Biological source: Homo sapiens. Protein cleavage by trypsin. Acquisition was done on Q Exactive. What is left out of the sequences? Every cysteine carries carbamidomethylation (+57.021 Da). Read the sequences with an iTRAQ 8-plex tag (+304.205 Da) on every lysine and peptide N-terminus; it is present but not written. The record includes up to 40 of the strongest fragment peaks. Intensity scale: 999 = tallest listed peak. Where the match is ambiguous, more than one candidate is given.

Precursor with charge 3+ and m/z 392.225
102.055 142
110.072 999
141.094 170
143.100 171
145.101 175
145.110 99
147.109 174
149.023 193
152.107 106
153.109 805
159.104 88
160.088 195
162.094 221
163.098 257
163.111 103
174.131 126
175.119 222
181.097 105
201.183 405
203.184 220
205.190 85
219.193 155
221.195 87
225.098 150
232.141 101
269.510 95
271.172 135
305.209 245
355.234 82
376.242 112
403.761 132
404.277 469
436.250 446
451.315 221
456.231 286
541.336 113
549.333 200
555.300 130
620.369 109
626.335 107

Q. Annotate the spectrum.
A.
110.072: immonium H
175.119: y1
232.141: y2
436.250: b1
456.231: y4
549.333: b2
555.300: y5
620.369: b3
626.335: y6

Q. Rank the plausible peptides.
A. MLAVSHGR (99%)